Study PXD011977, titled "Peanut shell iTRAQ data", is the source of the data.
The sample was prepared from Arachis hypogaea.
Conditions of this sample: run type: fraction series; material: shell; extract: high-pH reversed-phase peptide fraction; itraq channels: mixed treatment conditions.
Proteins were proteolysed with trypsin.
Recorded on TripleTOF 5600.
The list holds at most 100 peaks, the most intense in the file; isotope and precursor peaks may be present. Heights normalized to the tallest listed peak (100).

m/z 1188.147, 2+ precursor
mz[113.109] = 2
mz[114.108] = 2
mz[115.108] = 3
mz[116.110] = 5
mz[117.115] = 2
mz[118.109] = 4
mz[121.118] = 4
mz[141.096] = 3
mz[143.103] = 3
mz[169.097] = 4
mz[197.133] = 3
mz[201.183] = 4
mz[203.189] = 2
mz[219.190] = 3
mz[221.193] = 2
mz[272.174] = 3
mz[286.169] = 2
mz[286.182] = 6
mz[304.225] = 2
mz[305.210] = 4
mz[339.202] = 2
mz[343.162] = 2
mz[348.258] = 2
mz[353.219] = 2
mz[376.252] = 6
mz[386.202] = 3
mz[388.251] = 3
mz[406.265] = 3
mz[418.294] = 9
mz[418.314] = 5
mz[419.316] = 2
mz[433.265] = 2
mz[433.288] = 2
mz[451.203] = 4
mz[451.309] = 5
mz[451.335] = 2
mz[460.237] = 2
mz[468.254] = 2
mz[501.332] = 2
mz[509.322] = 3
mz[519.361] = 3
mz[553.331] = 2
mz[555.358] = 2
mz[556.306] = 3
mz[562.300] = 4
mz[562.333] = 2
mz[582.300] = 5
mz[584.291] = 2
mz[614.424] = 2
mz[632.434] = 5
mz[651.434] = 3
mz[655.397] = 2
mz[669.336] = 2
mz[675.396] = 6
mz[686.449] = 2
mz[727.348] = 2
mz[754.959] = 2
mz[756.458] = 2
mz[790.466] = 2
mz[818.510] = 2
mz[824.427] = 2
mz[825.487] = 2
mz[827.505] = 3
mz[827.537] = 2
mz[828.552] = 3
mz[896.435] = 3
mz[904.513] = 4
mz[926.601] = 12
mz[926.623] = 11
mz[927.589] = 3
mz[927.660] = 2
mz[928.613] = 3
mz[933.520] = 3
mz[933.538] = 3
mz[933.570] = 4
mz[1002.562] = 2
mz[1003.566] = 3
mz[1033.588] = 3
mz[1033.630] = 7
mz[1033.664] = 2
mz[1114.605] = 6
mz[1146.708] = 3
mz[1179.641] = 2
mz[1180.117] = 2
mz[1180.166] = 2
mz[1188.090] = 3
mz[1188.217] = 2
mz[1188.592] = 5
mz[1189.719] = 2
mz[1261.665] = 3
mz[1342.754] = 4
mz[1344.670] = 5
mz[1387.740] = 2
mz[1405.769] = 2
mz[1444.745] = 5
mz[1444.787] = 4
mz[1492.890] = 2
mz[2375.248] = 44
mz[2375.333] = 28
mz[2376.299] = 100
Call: (itraq8)-AGELSAAELDNLMTVVANPR
Match probability: 0.90
PTMs: an iTRAQ 8-plex tag on the N-terminus
Chemical formula: C94[13C]7H171N28[15N]O34S
Intensity explained: 12%
Bond coverage: 7 of 19
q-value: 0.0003
Neutral mass: 2374.279 Da
Order not fixed by the main ion series: E3-L4, S5-A7, E8-D10, N11-T14, V15-N18, P19-R20
What each peak is: 272.174 (y2), 655.397 (y6), 1114.605 (y10), 376.252 (b1), 433.265 (b2), 675.396 (b4), 904.513 (b7), 1261.665 (b10), 348.258 (a1), 1179.641 (precursor-NH3²⁺), 113.109 (reporter), 114.108 (reporter), 115.108 (reporter), 116.110 (reporter), 117.115 (reporter), 118.109 (reporter), 121.118 (reporter)